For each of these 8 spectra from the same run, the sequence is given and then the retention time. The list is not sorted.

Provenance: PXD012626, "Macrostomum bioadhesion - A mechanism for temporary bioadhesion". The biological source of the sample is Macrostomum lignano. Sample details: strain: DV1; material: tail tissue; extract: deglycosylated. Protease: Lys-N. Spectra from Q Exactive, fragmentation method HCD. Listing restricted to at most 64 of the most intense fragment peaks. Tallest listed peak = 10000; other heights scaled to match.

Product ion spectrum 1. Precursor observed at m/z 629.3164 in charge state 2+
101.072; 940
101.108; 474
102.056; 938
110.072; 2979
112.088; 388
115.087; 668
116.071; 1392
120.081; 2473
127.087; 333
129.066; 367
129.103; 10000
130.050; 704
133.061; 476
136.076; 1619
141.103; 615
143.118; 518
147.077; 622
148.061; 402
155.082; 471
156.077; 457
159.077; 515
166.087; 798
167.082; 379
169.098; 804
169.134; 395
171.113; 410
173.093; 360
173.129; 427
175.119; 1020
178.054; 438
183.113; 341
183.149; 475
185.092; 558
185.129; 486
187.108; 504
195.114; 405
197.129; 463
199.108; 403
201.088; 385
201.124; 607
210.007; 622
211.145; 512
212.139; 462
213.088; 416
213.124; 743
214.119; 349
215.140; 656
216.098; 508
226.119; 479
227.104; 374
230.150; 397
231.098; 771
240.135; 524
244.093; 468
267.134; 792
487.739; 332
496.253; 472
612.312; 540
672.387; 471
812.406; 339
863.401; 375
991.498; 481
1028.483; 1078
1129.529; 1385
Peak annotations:
166.087,y1
267.134,y2
812.406,y6
1028.483,y8
1129.529,y9
230.150,b2
991.498,b8
496.253,b8^2+
212.139,b2-H2O
213.124,b2-NH3
487.739,b8-NH3^2+
101.108,a1
101.072,Q immonium
112.088,R-NH3 immonium
120.081,F immonium
Candidate: KTTDRQFNTF
P(correct): 99%
Elution time: 26.5 minutes

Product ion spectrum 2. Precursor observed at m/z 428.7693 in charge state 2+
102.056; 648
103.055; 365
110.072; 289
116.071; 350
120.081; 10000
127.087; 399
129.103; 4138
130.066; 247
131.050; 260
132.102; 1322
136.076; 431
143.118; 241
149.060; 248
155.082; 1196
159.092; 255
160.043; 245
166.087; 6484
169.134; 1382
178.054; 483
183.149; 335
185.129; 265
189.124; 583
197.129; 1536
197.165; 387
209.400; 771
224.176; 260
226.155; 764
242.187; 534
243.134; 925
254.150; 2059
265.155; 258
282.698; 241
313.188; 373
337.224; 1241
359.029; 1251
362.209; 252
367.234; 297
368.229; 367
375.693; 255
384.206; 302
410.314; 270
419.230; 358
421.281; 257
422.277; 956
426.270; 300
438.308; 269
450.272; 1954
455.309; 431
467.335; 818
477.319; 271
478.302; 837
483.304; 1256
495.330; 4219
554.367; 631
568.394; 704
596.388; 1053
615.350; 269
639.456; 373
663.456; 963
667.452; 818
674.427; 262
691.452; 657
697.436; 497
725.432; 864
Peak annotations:
166.087,y1
265.155,y2
362.209,y3
419.230,y4
615.350,y6
242.187,b2
438.308,b4
495.330,b5
691.452,b7
224.176,b2-H2O
421.281,b4-NH3
477.319,b5-H2O
478.302,b5-NH3
674.427,b7-NH3
337.224,b7-H2O^2+
410.314,a4
467.335,a5
663.456,a7
127.087,internal GP-CO
155.082,internal GP
169.134,internal PV-CO
197.129,internal PV
254.150,internal PVG
367.234,internal LPVG
450.272,internal PVGPV
120.081,F immonium
Candidate: KLPVGPVF
P(correct): 99%
Elution time: 41.6 minutes

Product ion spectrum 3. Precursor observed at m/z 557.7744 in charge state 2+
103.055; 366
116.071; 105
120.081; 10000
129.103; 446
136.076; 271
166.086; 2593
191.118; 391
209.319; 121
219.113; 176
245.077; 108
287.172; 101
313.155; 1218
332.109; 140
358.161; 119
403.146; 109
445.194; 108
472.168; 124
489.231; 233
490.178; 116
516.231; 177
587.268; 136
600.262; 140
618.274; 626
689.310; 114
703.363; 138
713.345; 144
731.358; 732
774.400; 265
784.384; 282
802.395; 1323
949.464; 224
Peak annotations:
166.086,y1
313.155,y2
287.172,b3
489.231,b5
618.274,b6
731.358,b7
802.395,b8
949.464,b9
600.262,b6-H2O
713.345,b7-H2O
784.384,b8-H2O
703.363,a7
774.400,a8
191.118,internal AF-CO
219.113,internal AF
245.077,internal DE
332.109,internal SDE
358.161,internal DEL
403.146,internal ASDE
445.194,internal SDEL
120.081,F immonium
Candidate: KSASDELAFF
P(correct): 99%
Elution time: 47.6 minutes

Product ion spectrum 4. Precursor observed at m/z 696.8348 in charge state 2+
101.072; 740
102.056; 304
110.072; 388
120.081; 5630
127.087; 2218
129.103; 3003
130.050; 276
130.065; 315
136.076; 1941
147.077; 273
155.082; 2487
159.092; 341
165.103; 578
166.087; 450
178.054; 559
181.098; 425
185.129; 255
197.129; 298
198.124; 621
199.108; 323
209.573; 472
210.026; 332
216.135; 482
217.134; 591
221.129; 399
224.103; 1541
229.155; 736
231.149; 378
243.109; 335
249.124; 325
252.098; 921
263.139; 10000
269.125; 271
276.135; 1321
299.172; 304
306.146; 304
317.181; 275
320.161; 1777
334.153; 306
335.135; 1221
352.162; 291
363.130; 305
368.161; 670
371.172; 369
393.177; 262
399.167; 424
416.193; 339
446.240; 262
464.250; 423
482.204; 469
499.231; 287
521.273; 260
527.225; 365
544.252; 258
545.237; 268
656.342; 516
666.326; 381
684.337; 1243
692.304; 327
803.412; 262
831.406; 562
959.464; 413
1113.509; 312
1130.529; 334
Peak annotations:
166.087,y1
263.139,y2
320.161,y3
216.135,b2
317.181,b3
464.250,b4
521.273,b5
684.337,b6
831.406,b7
959.464,b8
1130.529,b10
416.193,y4-H2O
545.237,y5-NH3
692.304,y6-NH3
198.124,b2-H2O
199.108,b2-NH3
299.172,b3-H2O
446.240,b4-H2O
666.326,b6-H2O
1113.509,b10-NH3
656.342,a6
803.412,a7
127.087,internal GP-CO
155.082,internal GP
221.129,internal TF-CO
243.109,internal QN
249.124,internal TF
269.125,internal NGP
276.135,internal FQ
306.146,internal TFG
368.161,internal FGY
393.177,internal STFG
101.072,Q immonium
120.081,F immonium
136.076,Y immonium
Candidate: KSTFGYFQNGPF
P(correct): 99%
Elution time: 47.8 minutes

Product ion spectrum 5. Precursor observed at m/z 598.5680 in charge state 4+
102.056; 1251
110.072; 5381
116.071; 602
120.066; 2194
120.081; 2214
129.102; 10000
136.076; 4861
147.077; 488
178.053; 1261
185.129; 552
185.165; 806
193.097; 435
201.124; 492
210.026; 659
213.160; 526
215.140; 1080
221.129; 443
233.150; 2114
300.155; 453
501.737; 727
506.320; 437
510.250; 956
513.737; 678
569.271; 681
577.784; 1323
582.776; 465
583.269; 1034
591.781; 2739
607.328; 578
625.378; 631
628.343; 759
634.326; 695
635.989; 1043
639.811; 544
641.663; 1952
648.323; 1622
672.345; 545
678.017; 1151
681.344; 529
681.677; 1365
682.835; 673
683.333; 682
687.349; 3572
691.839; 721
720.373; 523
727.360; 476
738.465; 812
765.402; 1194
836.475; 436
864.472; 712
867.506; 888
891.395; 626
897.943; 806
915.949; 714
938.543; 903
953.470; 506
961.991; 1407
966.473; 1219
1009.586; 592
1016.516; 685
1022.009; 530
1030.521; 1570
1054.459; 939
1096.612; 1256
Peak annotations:
120.066,y1
233.150,y2
625.378,y5
738.465,y6
867.506,y7
938.543,y8
1009.586,y9
1096.612,y10
672.345,y18^3+
510.250,b9^2+
591.781,b10^2+
648.323,b11^2+
691.839,b12^2+
727.360,b13^2+
961.991,b17^2+
641.663,b17^3+
1030.521,b18^2+
687.349,b18^3+
720.373,b19^3+
102.056,y1-H2O
215.140,y2-H2O
501.737,b9-NH3^2+
582.776,b10-H2O^2+
583.269,b10-NH3^2+
639.811,b11-NH3^2+
682.835,b12-H2O^2+
953.470,b17-NH3^2+
1022.009,b18-NH3^2+
185.165,internal VL-CO
201.124,internal IS
213.160,internal VL
506.320,internal LRHV
110.072,H immonium
120.081,F immonium
136.076,Y immonium
683.333,b12-H2O^2+ M+1
Candidate: KTFDREGQGYISAAELRHVLT
P(correct): 99%
Elution time: 38.8 minutes

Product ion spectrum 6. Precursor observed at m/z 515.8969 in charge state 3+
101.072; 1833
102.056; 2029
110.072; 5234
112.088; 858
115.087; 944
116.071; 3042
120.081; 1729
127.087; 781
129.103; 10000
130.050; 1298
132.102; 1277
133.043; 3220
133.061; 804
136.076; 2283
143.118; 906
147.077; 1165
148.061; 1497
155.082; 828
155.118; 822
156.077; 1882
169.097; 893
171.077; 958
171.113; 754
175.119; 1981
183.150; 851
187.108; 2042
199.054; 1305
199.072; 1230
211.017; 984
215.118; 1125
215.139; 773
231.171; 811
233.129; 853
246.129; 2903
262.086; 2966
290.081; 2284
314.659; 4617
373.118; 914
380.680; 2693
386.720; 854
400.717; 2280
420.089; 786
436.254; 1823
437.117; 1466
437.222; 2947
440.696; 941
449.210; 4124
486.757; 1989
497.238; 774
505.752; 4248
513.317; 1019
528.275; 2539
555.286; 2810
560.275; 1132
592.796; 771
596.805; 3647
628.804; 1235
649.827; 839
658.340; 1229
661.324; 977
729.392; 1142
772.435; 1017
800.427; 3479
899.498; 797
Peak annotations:
156.077,y1
314.659,y4^2+
449.210,y7^2+
505.752,y8^2+
555.286,y9^2+
628.804,y10^2+
290.081,b2
437.117,b3
440.696,y7-NH3^2+
497.238,y8-NH3^2+
596.805,y10-CH4SO^2+
373.118,b3-CH4SO
133.043,a1
262.086,a2
102.056,E immonium
110.072,H immonium
112.088,R-NH3 immonium
Candidate: C(+57.02)EM(+15.99)VLGPDC(+57.02)RRH
P(correct): 99%
Elution time: 22.9 minutes

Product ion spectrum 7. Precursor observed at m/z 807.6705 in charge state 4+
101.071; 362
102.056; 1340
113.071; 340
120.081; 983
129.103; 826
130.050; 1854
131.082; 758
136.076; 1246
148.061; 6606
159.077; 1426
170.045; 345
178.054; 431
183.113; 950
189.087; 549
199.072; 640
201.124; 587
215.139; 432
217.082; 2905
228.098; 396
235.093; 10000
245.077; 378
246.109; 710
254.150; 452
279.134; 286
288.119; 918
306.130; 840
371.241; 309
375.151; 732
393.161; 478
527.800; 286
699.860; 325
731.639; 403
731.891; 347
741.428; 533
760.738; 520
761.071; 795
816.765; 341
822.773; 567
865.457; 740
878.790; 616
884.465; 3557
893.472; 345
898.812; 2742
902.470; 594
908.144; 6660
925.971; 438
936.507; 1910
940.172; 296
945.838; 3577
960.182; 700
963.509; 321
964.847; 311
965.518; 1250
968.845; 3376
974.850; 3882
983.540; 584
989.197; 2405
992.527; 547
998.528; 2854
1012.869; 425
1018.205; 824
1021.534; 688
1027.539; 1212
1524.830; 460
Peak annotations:
148.061,y1
235.093,y2
306.130,y3
393.161,y4
215.139,b2
371.241,b3
741.428,b6
527.800,b9^2+
1524.830,b13
760.738,b19^3+
822.773,b21^3+
865.457,b22^3+
884.465,b23^3+
908.144,b24^3+
945.838,b25^3+
974.850,b26^3+
998.528,b27^3+
1027.539,b28^3+
130.050,y1-H2O
217.082,y2-H2O
288.119,y3-H2O
375.151,y4-H2O
131.082,internal SA-CO
159.077,internal SA
183.113,internal LS-H2O
201.124,internal LS
228.098,internal SAS-H2O
245.077,internal ED
246.109,internal SAS
101.071,Q immonium
102.056,E immonium
761.071,b19^3+ M+1
Candidate: LTRIQELEALLEDERRANEVSQGALSASE
P(correct): 99%
Elution time: 49.5 minutes

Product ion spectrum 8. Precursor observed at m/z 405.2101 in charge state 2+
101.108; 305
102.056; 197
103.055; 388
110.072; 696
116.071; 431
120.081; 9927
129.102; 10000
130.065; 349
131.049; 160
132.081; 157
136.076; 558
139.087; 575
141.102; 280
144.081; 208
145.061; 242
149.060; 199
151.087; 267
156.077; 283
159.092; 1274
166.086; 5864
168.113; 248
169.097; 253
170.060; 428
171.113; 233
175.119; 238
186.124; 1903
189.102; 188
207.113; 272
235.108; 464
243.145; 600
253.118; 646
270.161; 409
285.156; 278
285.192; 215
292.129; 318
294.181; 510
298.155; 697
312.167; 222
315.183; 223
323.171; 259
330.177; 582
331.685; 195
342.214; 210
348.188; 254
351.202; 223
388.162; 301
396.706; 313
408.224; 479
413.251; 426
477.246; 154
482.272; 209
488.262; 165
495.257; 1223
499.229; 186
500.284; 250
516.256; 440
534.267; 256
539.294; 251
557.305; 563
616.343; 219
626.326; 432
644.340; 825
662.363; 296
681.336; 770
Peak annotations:
166.086,y1
253.118,y2
186.124,b2
285.192,b3
342.214,b4
413.251,b5
500.284,b6
557.305,b7
644.340,b8
235.108,y2-H2O
292.129,y3-H2O
168.113,b2-H2O
169.097,b2-NH3
482.272,b6-H2O
539.294,b7-H2O
626.326,b8-H2O
101.108,a1
616.343,a8
145.061,internal SG
285.156,internal GVGA
120.081,F immonium
Candidate: KGVGASGSF
P(correct): 90%
Elution time: 22.4 minutes